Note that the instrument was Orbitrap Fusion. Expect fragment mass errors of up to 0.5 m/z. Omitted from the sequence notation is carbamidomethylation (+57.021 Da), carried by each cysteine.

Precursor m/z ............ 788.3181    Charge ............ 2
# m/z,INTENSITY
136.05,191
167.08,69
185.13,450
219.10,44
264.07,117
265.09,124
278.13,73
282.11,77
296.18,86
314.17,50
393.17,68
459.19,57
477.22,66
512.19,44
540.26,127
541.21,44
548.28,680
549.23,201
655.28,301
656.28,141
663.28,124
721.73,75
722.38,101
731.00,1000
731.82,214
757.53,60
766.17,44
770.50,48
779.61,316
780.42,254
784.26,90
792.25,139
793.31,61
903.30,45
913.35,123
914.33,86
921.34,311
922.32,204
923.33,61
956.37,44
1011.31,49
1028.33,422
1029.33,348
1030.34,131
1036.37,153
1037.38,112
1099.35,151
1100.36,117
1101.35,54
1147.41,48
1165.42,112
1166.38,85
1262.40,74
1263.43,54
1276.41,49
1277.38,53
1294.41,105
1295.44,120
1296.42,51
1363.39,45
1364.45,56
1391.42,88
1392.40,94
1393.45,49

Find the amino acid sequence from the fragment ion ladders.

Taking the precursor at m/z 788.3181 with its charge of 2+, we get a neutral mass of 1574.622 Da.

y ions: C-terminus first, starting mass water plus a proton (19.018):
y? 185.13: +166.11 = a gap (residues unknown)
y? 314.17: +129.04 = E
y? 477.22: +163.05 = Y
y? 548.28: +71.06 = A
y? 663.28: +115.00 = D
y? 792.25: +128.97 = E
y? 921.34: +129.09 = E
y? 1036.37: +115.03 = D
y? 1165.42: +129.05 = E
y? 1294.41: +128.99 = E
MH+ exceeds the last y ion by 281.22, corresponding to a gap (residues unknown)

b ions in order from the N-terminus, measured from a proton (1.007):
b? 282.11: +281.10 = a gap (residues unknown)
b? 540.26: +258.15 = a mass that would fit E + E
b? 655.28: +115.02 = D
b? 784.26: +128.98 = E
b? 913.35: +129.09 = E
b? 1028.33: +114.98 = D
b? 1099.35: +71.02 = A
b? 1262.40: +163.05 = Y
b? 1391.42: +129.02 = E
Step from the final b ion to the whole peptide (MH+ - H2O): 166.20 = a gap (residues unknown)

These steps get as far as {281.10}EEDEEDAYE{166.11}, leaving the gaps open.

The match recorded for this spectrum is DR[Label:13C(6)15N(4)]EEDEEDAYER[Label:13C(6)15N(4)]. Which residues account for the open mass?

The gap of 281.10 is DR[Label:13C(6)15N(4)], calculated 281.136.
The gap of 166.11 is R[Label:13C(6)15N(4)], calculated 166.109.
Calculated mass 1574.624 Da; observed 1574.622 Da.

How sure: 99%
Assigned peaks: y11++ (731.00) | y4 (548.28) | y1 (185.13) | b8 (1028.33) | b8 isotope (1029.33) | precursor-H2O++ (779.61) | y7 (921.34) | b5 (655.28) | y7 isotope (922.32) | y4 isotope (549.23) | immonium Y (136.05) | y8 (1036.37) | b9 (1099.35) | b5 isotope (656.28) | y6 (792.25) | b4 (540.26) | b2-NH3 (265.09) | y5 (663.28) | b7 (913.35) | b9 isotope (1100.36) | b2-H2O (264.07) | y8 isotope (1037.38) | y9 (1165.42) | y10 (1294.41) | b11 isotope (1392.40) | b6 (784.26) | b11 (1391.42) | b7 isotope (914.33) | y2-H2O (296.18) | y9 isotope (1166.38) | b2 (282.11) | b10 (1262.40) | y1-H2O (167.08) | b3-H2O (393.17) | y3 (477.22) | y6 isotope (793.31) | y3-H2O (459.19) | b10 isotope (1263.43) | y10-NH3 (1277.38) | y2 (314.17) | y10-H2O (1276.41) | b8-NH3 (1011.31) | y9-H2O (1147.41) | y7-H2O (903.30) | b4 isotope (541.21) | a4 (512.19) | b6-H2O (766.17)